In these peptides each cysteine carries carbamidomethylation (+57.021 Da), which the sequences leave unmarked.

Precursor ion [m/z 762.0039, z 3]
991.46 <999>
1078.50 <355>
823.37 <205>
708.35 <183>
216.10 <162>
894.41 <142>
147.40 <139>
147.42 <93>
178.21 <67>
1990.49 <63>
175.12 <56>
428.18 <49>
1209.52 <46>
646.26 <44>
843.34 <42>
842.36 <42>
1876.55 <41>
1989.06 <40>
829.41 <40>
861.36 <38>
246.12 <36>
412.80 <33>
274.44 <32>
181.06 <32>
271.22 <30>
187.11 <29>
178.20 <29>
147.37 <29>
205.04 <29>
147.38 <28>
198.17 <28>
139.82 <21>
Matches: {"SQPTNDSMLTMSPADANYQGR": "strong, 90%"}
PTMs: none; Calculated mass: 2282.9896 Da; Mass error: +0.1 ppm; Cleavages seen: 8 of 20; Source protein: Nuclear pore complex protein Nup154 (LOC113504413, A0A7E5WNZ7); Observed mass: 2282.990 Da; Order not shown by the fragments: S1-Q2, P3-T10, A16-G20
Annotated peaks:
991.46	y9
1078.50	y10
823.37	y7
708.35	y6
216.10	b2
894.41	y8
175.12	y1
428.18	internal-PTND
1209.52	y11
843.34	b8-H2O

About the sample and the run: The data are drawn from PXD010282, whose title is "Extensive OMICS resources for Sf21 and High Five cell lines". The study covers Spodoptera frugiperda and Trichoplusia ni. The sample: strain: High Five; material: cells; extract: tryptic peptides, high pH reversed-phase prefractionated; method: MaxQuant Andromeda peak list, HCD FTMS. Digestion enzyme: trypsin. Charge deconvolution was applied to those fragments whose charge was readable.